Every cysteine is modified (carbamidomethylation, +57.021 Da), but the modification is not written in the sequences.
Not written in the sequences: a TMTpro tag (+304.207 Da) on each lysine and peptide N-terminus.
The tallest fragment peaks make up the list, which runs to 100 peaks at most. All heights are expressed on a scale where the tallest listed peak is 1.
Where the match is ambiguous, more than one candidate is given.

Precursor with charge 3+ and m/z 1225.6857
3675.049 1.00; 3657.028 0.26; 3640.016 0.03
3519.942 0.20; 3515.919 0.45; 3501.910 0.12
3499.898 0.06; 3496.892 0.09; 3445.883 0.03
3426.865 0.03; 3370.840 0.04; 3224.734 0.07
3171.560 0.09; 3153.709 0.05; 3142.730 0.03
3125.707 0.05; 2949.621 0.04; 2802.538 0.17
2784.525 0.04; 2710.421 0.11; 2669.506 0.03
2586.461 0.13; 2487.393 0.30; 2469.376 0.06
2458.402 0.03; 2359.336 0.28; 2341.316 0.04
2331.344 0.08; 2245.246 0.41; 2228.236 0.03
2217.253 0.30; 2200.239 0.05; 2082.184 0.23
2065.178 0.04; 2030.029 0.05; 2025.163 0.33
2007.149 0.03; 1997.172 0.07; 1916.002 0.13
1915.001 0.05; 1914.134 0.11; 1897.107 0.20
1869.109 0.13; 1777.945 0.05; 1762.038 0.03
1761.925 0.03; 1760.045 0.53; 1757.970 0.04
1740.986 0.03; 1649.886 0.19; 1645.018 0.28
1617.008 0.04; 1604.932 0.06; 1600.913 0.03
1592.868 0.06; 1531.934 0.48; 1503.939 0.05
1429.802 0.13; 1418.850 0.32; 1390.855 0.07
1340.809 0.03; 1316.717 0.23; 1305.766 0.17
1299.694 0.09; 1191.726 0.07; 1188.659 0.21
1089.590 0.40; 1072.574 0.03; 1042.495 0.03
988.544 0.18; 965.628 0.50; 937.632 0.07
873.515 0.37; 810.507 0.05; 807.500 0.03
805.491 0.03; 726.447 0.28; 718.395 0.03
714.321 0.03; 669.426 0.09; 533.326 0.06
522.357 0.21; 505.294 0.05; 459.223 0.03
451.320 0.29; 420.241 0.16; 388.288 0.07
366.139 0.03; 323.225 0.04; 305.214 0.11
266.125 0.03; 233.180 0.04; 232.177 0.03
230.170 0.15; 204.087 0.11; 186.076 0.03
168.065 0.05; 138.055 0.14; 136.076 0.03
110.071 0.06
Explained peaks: {"b10": 1760.045, "b3": 965.628, "b8": 1531.934, "b14": 2245.246, "y7": 1089.590, "y5": 873.515, "b12": 2025.163, "b7": 1418.850, "a14": 2217.253, "y1": 451.320, "b9": 1645.018, "y4": 726.447, "b13": 2082.184, "y9": 1316.717, "y2": 522.357, "y8": 1188.659, "b11": 1897.107, "y12": 1649.886, "y6": 988.544, "b6": 1305.766, "b1": 420.241, "y10": 1429.802, "y14 13C": 1916.002, "a11": 1869.109, "whole tag": 305.214, "y3": 669.426, "y9-17": 1299.694, "b5": 1191.726, "a3": 937.632, "a7": 1390.855, "a12": 1997.172, "Imm-H": 110.071, "b16-17": 2469.376, "b2": 533.326, "y11": 1592.868, "a8": 1503.939, "y14": 1915.001, "y15": 2030.029, "y13": 1777.945, "b15-17": 2341.316, "b19-17": 2784.525, "internal HQ": 266.125, "b12-18": 2007.149, "b14-17": 2228.236, "Imm-Y": 136.076}
Best candidate: DLKPENLLIDHQGYIQVTDFGFAK picked at isotope +1 - 99%
Modifications: only the fixed ones; Share of listed intensity explained: 60%; Cleavages seen: 22 of 23; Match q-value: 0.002; Protein: cAMP-dependent protein kinase catalytic subunit beta (Prkacb, P68182); Protein positions: 167-190; Neutral mass: 3674.035 Da (M+1 peak)

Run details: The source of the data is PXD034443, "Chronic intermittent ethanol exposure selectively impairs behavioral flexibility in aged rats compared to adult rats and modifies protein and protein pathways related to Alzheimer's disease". The sample was prepared from Rattus norvegicus. Recorded for this sample: material: hippocampus; time: young adult (8 weeks old at start); tmt mix: ethanol gavage and water gavage rats; fraction: 8. Enzyme used for proteolysis: trypsin. Data were collected on Q Exactive HF.